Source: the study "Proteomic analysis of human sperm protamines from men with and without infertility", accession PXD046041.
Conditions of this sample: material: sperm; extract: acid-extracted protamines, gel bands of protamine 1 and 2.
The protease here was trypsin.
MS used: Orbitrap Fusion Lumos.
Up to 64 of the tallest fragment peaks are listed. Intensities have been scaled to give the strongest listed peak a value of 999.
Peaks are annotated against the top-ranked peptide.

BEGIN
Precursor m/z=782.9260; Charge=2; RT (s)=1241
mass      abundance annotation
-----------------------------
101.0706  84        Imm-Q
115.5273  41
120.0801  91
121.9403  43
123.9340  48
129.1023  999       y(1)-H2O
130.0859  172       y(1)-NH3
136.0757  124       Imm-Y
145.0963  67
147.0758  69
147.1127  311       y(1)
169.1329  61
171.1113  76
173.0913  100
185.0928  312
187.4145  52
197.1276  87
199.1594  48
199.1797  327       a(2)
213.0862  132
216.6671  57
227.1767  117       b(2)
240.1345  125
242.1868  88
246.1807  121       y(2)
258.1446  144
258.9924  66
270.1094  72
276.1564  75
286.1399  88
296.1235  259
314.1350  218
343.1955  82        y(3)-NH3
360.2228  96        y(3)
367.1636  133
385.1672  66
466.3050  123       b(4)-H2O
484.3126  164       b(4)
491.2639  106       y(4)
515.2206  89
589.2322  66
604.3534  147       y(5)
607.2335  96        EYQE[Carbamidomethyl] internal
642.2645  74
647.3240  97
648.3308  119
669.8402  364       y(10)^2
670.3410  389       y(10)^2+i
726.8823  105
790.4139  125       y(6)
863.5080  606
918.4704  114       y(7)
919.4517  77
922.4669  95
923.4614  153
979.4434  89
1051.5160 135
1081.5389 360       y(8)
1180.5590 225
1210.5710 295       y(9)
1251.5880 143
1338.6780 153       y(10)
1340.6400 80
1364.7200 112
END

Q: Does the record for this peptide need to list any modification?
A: Yes, list carbamidomethylation on E7.

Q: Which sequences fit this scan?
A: LLKEYQE[Carbamidomethyl]LMNVK
Match confidence: highly likely
Other candidates: none found

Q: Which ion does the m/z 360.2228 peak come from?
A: It is y(3) at m/z 360.2228: the last 3 residues (NVK), charge 1+.

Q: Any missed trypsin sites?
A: Yes, 1; the enzyme did not cut after K3.